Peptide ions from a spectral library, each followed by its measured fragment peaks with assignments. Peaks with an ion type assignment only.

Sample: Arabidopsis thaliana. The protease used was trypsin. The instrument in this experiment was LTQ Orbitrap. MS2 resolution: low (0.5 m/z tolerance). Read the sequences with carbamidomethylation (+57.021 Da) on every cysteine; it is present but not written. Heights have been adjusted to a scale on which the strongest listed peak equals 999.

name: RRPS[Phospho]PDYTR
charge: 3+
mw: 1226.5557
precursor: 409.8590
ions:
  205.69: 20  # b3++
  240.24: 266  # b4-H3PO4++
  313.29: 31  # b2
  326.41: 47  # y5++
  346.43: 72  # b6-H3PO4++
  377.41: 999  # prec-H3PO4+++
  395.41: 84  # b6++
  439.28: 40  # y3
  651.38: 101  # y5
  652.38: 41  # y5 isotope
Conf.: 99%

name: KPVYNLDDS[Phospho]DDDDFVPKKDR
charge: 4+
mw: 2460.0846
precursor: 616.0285
ions:
  307.24: 22  # b3-H2O
  325.20: 34  # b3
  415.91: 107  # b7++
  488.29: 36  # b4
  544.74: 193  # y13+++
  560.39: 91  # y9++
  565.55: 78  # b10-H3PO4++
  583.02: 532  # y14+++
  591.83: 999  # prec-H3PO4++++
  602.35: 138  # b5
  643.44: 56  # y5
  644.47: 15  # y5 isotope
  675.55: 123  # y11++
  715.49: 119  # b6
  716.47: 41  # b6 isotope
  758.80: 104  # y12++
  767.65: 192  # y13-H3PO4++
  816.49: 256  # y13++
  825.18: 260  # y14-H3PO4++
  830.41: 111  # b7
  831.49: 33  # b7 isotope
  873.92: 154  # y14++
Conf.: 99%